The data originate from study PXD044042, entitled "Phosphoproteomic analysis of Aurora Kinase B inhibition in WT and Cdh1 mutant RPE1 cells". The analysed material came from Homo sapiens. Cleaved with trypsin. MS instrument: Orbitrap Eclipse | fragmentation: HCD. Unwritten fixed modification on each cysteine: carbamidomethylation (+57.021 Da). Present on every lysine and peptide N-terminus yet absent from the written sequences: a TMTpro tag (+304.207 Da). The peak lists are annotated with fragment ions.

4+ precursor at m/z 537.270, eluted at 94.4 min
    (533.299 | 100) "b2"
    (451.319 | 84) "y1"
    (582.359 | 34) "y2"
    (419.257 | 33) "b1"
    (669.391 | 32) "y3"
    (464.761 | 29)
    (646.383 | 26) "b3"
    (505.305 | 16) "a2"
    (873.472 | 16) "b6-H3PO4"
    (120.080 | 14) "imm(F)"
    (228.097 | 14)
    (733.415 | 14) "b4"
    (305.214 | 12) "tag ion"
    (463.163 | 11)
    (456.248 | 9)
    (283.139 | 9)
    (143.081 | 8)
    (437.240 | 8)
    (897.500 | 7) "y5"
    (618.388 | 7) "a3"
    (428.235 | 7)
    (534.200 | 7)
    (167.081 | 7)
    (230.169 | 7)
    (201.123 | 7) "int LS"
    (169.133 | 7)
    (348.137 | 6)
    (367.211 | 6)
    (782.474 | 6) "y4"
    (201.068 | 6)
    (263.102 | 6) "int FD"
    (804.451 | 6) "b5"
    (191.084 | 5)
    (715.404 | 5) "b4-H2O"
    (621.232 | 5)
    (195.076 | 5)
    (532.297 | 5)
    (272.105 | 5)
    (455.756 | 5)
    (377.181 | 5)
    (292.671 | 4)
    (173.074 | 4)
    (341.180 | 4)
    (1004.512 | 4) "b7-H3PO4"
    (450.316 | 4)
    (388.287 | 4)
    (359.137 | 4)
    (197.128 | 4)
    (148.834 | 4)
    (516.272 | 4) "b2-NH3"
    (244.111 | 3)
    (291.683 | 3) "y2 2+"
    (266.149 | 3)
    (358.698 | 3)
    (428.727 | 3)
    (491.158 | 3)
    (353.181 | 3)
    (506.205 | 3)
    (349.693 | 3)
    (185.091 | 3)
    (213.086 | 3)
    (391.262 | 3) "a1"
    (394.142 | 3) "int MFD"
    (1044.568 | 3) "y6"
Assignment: NNLSAS[+79.9663]MFDLSMK
Certainty: almost certain
PTMs: phosphorylation on S6 | Matched intensity: 65% | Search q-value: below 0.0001 | Protein match: Rab11 family-interacting protein 5 (RAB11FIP5, Q9BXF6) | Stretches of unproven order: S6-M7